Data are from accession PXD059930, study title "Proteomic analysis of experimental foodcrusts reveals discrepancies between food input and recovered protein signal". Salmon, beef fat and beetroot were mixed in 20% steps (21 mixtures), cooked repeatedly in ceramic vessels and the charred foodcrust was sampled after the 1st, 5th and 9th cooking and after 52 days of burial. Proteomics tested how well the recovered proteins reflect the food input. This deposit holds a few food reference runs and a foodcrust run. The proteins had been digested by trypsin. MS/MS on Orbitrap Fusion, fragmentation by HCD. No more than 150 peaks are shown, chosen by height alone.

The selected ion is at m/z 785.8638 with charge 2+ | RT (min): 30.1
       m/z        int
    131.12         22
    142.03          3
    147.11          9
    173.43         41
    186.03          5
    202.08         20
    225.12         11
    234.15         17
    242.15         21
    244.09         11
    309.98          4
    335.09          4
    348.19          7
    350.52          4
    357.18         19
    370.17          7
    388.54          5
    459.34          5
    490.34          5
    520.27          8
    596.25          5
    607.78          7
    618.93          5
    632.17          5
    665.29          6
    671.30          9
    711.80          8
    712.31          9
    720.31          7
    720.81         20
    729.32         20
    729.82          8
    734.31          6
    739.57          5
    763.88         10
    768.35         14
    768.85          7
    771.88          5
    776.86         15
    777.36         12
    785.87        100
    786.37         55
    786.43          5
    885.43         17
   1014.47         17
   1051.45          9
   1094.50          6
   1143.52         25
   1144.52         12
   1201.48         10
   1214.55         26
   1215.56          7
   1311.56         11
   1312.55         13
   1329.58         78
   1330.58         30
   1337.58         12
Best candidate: LQDAEETIEATNSK with a sodium ion in place of a proton (+21.982 Da) (unlocalised)
Estimated confidence: 90%
Observed mass: 1569.713 Da
Interpreted peaks:
147.11 y1+
225.12 b2-NH3+
234.15 y2+
242.15 b2+
244.09 internal QD
348.19 y3+
357.18 b3+
520.27 y5+
607.78 y11++
665.29 y12++
671.30 y6+
720.31 y13-H2O++
720.81 y13-NH3++
729.32 y13++
729.82 y13++ 13C
776.86 p-H2O++
777.36 p-H2O++ 13C
785.87 p++
786.37 p++ 13C
885.43 y8+
1014.47 y9+
1051.45 b9+
1143.52 y10+
1144.52 y10+ 13C
1214.55 y11+
1215.56 y11+ 13C
1311.56 y12-H2O+
1312.55 y12-NH3+
1329.58 y12+
1330.58 y12+ 13C
1337.58 b12+